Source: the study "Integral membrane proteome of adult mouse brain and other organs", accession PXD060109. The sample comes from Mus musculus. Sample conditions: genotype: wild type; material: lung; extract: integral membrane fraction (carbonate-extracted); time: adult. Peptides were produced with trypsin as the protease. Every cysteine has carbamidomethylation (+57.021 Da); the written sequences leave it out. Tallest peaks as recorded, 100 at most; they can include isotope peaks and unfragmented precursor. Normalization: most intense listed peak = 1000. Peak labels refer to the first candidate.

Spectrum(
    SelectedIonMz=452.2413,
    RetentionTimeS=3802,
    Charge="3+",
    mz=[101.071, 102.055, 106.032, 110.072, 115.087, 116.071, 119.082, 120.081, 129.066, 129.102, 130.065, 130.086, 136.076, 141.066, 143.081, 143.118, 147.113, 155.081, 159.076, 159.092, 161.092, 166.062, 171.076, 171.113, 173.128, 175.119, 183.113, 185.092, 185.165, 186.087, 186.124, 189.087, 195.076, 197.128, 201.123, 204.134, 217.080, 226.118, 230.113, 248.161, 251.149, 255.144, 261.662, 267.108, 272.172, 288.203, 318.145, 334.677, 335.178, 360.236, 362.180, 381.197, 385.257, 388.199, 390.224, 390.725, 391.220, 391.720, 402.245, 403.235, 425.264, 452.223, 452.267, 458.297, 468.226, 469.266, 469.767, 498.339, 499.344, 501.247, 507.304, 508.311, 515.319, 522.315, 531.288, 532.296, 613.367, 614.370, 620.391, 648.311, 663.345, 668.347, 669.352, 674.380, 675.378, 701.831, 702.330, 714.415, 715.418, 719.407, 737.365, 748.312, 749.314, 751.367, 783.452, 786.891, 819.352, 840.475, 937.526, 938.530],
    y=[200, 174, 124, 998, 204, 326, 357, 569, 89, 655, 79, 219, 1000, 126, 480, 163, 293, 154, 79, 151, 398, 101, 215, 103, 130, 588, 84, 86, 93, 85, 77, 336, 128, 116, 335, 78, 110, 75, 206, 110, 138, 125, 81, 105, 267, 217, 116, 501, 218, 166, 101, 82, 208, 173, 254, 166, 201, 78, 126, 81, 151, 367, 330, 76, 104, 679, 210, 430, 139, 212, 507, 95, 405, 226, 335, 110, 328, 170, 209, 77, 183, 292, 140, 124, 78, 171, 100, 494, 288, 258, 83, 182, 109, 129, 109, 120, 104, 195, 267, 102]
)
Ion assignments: y1 +R at 175.119 | y3 +GK at 360.236 | y4 +F at 507.304 | y5 +I at 620.391 | y6 +Y at 783.452 | y7 +G at 840.475 | y8 +P at 937.526 | y8^2 at 469.266 | b2 +TQ at 230.113 | int(PGY) at 318.145 | Imm-Q at 101.071 | Imm-F at 120.081 | Imm-Y at 136.076 | y8^2 M+1 at 469.767 | y4 M+1 at 508.311 | y8 M+1 at 938.530
Putative IDs:
- TQSTPGYIFGKR, firm
Mass error: -1.5 ppm
Matched intensity: 24%
Bond coverage: 8 of 11
Protein: Arachidonate 5-lipoxygenase-activating protein (Alox5ap, P30355)
Protein positions: 106-117
Protein's organism: Mus musculus